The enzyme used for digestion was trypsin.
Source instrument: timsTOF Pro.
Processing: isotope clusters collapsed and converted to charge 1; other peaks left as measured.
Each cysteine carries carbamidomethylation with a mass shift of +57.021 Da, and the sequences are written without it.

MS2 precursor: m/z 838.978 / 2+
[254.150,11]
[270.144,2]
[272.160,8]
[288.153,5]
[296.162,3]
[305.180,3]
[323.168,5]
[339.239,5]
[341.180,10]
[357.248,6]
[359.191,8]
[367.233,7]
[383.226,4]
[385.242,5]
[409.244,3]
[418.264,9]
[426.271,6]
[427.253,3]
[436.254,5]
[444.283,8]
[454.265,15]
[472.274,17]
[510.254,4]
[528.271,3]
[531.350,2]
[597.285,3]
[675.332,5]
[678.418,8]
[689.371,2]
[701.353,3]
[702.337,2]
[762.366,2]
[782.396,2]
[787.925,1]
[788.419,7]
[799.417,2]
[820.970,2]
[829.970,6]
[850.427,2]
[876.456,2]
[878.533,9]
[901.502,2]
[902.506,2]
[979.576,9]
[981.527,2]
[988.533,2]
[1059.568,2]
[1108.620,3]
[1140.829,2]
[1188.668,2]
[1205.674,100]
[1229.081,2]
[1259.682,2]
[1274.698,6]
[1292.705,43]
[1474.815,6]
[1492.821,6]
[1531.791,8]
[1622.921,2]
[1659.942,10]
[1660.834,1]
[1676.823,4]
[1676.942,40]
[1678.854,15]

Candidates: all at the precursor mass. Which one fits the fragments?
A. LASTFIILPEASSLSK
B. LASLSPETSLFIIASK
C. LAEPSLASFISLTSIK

Chosen: B (LASLSPETSLFIIASK).

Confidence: 99%
What each peak is:
mz,ion
305.18,y3
418.26,y4
531.35,y5
678.42,y6
878.53,y8
979.58,y9
1108.62,y10
1205.67,y11
1292.71,y12
1492.82,y14
272.16,b3
385.24,b4
472.27,b5
799.42,b8
1259.68,b12
288.15,y3-NH3
1274.70,y12-H2O
1474.82,y14-H2O
254.15,b3-H2O
367.23,b4-H2O
454.27,b5-H2O
981.53,b10-H2O
357.25,a4
444.28,a5
829.97,parent-H2O++
1676.94,parent
359.19,int ASLS
675.33,int PETSLF